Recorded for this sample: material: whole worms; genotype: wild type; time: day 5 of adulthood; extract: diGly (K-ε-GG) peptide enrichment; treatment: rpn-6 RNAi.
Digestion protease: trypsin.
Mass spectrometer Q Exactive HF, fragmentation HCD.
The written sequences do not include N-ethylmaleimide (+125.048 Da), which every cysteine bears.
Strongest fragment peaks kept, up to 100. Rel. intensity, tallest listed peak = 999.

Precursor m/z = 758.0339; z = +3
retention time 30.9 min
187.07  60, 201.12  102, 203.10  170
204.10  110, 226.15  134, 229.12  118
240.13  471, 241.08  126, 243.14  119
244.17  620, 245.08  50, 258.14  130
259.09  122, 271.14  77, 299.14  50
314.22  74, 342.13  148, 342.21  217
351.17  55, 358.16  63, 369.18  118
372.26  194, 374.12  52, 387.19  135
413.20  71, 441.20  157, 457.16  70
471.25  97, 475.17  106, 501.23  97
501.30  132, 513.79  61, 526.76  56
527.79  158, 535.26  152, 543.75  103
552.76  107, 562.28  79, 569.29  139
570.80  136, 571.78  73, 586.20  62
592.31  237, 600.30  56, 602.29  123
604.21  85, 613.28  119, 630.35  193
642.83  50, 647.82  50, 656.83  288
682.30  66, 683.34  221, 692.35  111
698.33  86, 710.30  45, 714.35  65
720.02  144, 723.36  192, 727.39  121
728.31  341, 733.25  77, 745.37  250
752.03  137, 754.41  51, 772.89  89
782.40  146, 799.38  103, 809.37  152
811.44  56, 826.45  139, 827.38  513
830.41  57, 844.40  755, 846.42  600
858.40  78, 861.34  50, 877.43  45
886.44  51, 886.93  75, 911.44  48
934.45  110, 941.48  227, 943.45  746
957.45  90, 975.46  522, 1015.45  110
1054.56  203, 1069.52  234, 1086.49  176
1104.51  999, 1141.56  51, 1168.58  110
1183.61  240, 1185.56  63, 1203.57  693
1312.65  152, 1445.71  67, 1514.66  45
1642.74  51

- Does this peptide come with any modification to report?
  Yes, the peptide has acetylation on the N-terminus and a diglycine remnant of ubiquitin on K8.

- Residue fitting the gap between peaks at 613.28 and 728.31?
  Spacing 115.03 -> aspartate (D), residue mass 115.03.

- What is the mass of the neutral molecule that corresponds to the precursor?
  2271.080 Da, which is the difference m/z − 1.00728 multiplied by 3.

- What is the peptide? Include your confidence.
  (ac)-SEKPEDVK(gg)VEETDEEKPK (high)

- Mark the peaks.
  201.12 is internal VE-28 | 226.15 is y2-18 | 229.12 is internal VE | 240.13 is internal EK-18 | 241.08 is b2-18 | 244.17 is y2 | 245.08 is internal ED | 258.14 is internal EK | 259.09 is b2 | 314.22 is internal VK(gg)-28 | 342.13 is internal PED | 342.21 is internal VK(gg) | 358.16 is internal VEE | 369.18 is b3-18 | 372.26 is y3 | 374.12 is internal DEE | 387.19 is b3 | 441.20 is internal PEDV | 475.17 is internal EETD | 501.30 is y4 | 535.26 is b8^2 | 543.75 is y9-18^2 | 552.76 is y9^2 | 600.30 is internal K(gg)VEE | 602.29 is y10^2 | 613.28 is b5 | 630.35 is y5 | 683.34 is internal PEDVK(gg) | 710.30 is b6-18 | 714.35 is y11-18^2 | 723.36 is y11^2 | 728.31 is b6 | 745.37 is y6 | 752.03 is p-18^3 | 772.89 is y12^2 | 782.40 is internal PEDVK(gg)V | 799.38 is a7 | 809.37 is b7-18 | 827.38 is b7 | 830.41 is y13^2 | 846.42 is y7 | 934.45 is y15-18^2 | 943.45 is y15^2 | 957.45 is y8-18 | 975.46 is y8 | 1069.52 is b8 | 1086.49 is y9-18 | 1104.51 is y9 | 1168.58 is b9 | 1185.56 is y10-18 | 1203.57 is y10 | 1445.71 is y11 | 1642.74 is b13

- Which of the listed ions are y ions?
  y2, y3, y4, y5, y6, y7, y8, y9, y10, y11, y12, y13 and y15.

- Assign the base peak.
  m/z 1104.51 is labelled y9, which refers to the last 9 residues (EETDEEKPK), charge 1+.

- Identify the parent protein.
  BSD domain-containing protein (CELE_Y97E10AR.6, Q965R9), residues 2 to 19.